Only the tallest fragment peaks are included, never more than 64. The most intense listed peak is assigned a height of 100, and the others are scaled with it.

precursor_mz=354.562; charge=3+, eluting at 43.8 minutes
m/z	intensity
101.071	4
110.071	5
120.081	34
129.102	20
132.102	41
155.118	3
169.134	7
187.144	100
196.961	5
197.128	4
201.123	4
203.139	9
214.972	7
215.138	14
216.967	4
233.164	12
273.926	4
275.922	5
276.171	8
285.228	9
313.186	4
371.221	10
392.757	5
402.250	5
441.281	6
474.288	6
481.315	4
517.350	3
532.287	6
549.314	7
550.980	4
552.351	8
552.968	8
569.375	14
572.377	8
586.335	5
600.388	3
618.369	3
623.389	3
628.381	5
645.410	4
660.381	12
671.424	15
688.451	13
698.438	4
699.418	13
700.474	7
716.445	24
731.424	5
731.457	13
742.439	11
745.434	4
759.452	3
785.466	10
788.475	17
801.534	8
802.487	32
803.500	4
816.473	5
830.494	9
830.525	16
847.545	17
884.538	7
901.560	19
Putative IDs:
* TLFKKIQAL	0.99
Elemental formula: C51H88N12O12
Calculated mass: 1060.6645 Da
Bond coverage: 5 of 8
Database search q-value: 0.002
Protein's organism: Homo sapiens
Matched peaks: 101.071 [immonium Q]; 120.081 [immonium F]; 132.102 [y1+]; 187.144 [a2+]; 197.128 [b2-H2O+]; 203.139 [y2+]; 215.138 [b2+]; 313.186 [y3-H2O+]; 441.281 [int. KIQA]; 517.350 [int. LFKK]; 572.377 [y5+]; 600.388 [b5-H2O+]; 700.474 [y6+]; 830.525 [y7-NH3+]; 847.545 [y7+]

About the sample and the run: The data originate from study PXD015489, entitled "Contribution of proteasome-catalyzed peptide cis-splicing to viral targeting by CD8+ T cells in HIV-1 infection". Species of origin: Homo sapiens. Undigested sample; no protease applied. The experiment used Orbitrap Fusion Lumos as its mass spectrometer.